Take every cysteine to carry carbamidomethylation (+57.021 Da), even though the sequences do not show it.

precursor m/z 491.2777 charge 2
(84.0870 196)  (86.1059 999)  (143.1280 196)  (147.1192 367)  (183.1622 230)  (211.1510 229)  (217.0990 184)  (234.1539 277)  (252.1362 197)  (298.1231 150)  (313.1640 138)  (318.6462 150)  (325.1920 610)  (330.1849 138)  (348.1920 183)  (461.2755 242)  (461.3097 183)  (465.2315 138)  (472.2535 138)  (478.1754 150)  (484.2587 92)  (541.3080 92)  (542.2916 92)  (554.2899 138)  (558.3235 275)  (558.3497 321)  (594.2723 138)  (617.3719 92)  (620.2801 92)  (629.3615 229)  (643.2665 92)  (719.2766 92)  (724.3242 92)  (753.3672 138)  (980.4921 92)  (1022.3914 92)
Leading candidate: (-17.03)-QAGLAPLNSK, probable
Mods: cyclisation to pyroglutamate on the N-terminus; Theoretical neutral mass: 980.5291 Da; Precursor mass error: +12.0 ppm; Share of listed intensity explained: 14%; Bond coverage: 4 of 9; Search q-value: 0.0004
Marked peaks:
| m/z | ion |
|---|---|
| 348.1920 | y3 |
| 461.2755 | y4 |
| 541.3080 | y5-17 |
| 558.3235 | y5 |
| 629.3615 | y6 |

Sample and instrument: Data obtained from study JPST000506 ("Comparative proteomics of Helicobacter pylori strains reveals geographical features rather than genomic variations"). Recorded for this sample: organism: Helicobacter pylori. Proteins were cut into peptides with trypsin.